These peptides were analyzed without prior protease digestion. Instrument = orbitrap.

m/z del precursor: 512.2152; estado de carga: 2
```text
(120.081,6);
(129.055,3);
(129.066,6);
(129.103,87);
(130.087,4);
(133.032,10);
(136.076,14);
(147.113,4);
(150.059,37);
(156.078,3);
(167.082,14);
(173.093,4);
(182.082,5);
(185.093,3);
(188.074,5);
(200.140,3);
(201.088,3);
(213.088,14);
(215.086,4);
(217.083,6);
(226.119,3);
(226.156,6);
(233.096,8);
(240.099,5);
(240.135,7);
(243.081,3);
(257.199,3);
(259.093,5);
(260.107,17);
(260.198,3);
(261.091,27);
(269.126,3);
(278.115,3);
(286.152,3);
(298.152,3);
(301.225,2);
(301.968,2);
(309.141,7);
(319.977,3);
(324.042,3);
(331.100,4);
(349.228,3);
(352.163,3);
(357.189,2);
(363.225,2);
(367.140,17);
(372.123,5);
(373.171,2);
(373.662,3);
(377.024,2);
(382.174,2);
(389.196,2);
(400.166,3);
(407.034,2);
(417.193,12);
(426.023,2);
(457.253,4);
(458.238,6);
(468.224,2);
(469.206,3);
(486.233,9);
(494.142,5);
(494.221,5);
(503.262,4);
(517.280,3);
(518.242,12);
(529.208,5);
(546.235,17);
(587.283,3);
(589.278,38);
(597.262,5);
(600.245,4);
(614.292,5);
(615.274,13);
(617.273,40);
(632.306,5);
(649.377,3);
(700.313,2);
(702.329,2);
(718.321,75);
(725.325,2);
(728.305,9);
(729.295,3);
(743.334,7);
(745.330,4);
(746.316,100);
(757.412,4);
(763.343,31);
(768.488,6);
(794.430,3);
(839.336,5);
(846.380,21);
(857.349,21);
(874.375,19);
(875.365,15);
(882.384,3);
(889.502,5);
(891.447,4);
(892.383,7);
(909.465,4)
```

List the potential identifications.
MEREAEQM
Chance of being right: 0.99
Close rivals: -

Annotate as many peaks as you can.
ion	m/z
y1	150.06
a2	233.10
b2-H2O	243.08
y2-H2O	260.11
b2	261.09
y2	278.12
b5++	309.14
internal-REA	357.19
y6-H2O++	373.17
b6++	373.66
y6++	382.17
a3	389.20
b3-NH3	400.17
b3	417.19
internal-EREA	486.23
a4	518.24
b4-NH3	529.21
b4	546.24
a5	589.28
b5-NH3	600.25
b5	617.27
a6	718.32
b6-H2O	728.31
b6-NH3	729.30
y6-H2O	745.33
b6	746.32
y6	763.34
a7	846.38
b7-NH3	857.35
b7	874.38
y7-NH3	875.37
y7	892.38

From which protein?
Nuclear mitotic apparatus protein 1 (NUMA1, Q14980), residues 970 to 977.